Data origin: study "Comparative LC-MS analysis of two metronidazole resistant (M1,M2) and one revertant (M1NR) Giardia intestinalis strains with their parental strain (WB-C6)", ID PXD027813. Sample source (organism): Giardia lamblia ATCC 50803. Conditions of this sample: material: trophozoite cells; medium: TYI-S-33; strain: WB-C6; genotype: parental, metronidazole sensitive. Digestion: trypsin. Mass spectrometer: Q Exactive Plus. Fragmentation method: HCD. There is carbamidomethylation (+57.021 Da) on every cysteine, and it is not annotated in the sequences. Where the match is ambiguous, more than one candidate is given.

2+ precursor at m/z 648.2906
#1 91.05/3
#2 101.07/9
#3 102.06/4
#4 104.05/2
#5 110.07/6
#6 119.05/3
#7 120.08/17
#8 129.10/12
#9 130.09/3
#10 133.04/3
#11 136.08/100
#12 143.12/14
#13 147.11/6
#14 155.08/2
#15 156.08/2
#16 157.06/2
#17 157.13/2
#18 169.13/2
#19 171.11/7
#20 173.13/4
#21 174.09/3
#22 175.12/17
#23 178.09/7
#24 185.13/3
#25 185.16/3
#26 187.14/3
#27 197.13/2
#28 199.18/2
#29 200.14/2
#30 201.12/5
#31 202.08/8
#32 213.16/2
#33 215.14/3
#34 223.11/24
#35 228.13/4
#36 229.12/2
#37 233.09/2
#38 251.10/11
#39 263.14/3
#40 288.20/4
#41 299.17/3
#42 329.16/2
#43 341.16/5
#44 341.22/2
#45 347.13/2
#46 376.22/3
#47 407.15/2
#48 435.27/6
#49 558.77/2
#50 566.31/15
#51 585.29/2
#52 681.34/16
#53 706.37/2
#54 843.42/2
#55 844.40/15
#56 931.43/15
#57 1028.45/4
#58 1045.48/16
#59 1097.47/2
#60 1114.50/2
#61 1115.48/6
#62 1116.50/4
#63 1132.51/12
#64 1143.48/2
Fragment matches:
Imm-M 104.05
Imm-F 120.08
Imm-Y 136.08
internal SN-CO 174.09
y1 175.12
internal SN 202.08
a2 223.11
b2-H2O 233.09
b2 251.10
y2 288.20
b3-H2O 347.13
y3 435.27
y4 566.31
y5 681.34
y6 844.40
y7 931.43
y8-NH3 1028.45
y8 1045.48
y9-H2O 1114.50
y9-NH3 1115.48
y9 1132.51
Assignment: YSNSYDMFIR 0.99
Modifications: none
Elemental formula: C58H82N14O18S
Theoretical neutral mass: 1294.5652 Da
Precursor error: +1.1 ppm
Bond coverage: 9 of 9
Species: Giardia intestinalis
Order not fixed by the main ion series: none